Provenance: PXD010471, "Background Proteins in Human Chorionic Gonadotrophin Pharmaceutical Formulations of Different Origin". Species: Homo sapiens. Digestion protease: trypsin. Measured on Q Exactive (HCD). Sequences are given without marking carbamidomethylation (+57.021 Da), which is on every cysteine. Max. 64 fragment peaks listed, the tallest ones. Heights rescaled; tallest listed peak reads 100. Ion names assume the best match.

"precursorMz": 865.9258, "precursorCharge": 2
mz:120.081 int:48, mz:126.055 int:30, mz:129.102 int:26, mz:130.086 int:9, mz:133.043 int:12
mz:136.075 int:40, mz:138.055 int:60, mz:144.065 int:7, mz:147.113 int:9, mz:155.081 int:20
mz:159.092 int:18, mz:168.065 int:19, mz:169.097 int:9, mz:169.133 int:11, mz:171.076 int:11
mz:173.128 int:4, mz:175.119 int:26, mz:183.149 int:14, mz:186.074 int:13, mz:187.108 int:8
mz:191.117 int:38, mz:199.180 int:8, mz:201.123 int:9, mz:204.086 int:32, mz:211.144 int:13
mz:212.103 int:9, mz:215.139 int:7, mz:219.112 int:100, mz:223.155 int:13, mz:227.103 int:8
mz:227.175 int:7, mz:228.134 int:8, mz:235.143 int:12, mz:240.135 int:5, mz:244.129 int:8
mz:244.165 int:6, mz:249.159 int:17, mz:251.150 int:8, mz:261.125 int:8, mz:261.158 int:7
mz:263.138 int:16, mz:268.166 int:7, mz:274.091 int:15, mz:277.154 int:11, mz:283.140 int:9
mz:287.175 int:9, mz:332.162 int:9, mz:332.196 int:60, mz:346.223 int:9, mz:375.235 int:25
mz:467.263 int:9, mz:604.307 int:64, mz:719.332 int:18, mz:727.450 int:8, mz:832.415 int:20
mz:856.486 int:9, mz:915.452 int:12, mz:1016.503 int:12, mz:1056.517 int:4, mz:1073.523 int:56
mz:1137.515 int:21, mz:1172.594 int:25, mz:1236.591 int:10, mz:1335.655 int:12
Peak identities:
175.12,y1 +R
375.24,y3 +LS
604.31,y6 +GGD
719.33,y7 +D
832.42,y8 +L
1137.52,y11 +GTM[Oxidation]
1236.59,y12 +V
219.11,b2 +AF
332.20,b3 +L
915.45,y9-CH4SO
1016.50,y10-CH4SO
1073.52,y11-CH4SO
1172.59,y12-CH4SO
1335.66,y13-CH4SO
191.12,a2
173.13,internal LS-CO
201.12,internal LS
235.14,internal YV-CO
249.16,internal LY-CO
261.13,internal M[Oxidation]L
261.16,internal FL
263.14,internal YV
277.15,internal LY
120.08,imm F
136.08,imm Y
Suggested sequence: AFLYVGTM[Oxidation]LDGGDLSR (secure)
Modified residues: oxidation on M8
Elemental formula: C76H119N19O25S
Theoretical neutral mass: 1729.8345 Da
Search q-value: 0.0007
From protein: Uromodulin (UMOD, P07911)
Protein positions: 483-498
Species: Homo sapiens
Specificity: one end was not made by the enzyme
Residues whose order the peaks leave open: A1-F2, G6-M8, G11-D13, L14-S15